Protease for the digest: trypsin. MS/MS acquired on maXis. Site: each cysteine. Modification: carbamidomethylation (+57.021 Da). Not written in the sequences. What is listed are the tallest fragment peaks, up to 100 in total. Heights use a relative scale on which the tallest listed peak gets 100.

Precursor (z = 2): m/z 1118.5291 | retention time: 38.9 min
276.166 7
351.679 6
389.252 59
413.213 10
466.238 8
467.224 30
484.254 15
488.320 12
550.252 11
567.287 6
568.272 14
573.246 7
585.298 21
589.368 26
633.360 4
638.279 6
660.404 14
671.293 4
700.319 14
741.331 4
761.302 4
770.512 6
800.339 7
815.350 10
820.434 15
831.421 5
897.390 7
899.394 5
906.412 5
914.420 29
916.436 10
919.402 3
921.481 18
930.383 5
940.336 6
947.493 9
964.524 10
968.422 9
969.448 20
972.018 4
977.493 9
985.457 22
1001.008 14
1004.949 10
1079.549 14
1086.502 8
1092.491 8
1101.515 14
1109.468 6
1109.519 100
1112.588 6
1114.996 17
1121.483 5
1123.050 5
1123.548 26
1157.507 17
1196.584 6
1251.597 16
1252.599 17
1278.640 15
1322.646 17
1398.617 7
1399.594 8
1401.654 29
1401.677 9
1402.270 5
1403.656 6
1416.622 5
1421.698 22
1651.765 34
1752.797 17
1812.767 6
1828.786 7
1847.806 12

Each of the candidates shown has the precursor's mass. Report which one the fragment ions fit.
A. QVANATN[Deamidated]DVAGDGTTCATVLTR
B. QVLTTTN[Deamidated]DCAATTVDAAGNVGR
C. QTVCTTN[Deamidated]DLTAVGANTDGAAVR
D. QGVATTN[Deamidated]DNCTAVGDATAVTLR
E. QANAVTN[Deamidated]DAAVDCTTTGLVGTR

Selected: A, QVANATN[Deamidated]DVAGDGTTCATVLTR. b and y ion matches: 24 for A, 1 for B, 0 for C, 4 for D and 8 for E.

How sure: 98%
Matched peaks: y2 at 276.166, y3 at 389.252, b4 at 413.213, b5-H2O at 466.238, b5-NH3 at 467.224, b5 at 484.254, y4 at 488.320, b6-H2O at 567.287, b6-NH3 at 568.272, b6 at 585.298, y5 at 589.368, y6 at 660.404, b7 at 700.319, b8 at 815.350, y7 at 820.434, b9-NH3 at 897.390, b9 at 914.420, y8 at 921.481, b10-NH3 at 968.422, y19++ at 969.448, b10 at 985.457, y10 at 1079.549, p-H2O++ at 1109.519, b12 at 1157.507, y12 at 1251.597, y12 13C at 1252.599, y13 at 1322.646, b15-H2O at 1398.617, b15-NH3 at 1399.594, b15 at 1416.622, y14 at 1421.698, y16 at 1651.765, y17 at 1752.797, b19 at 1847.806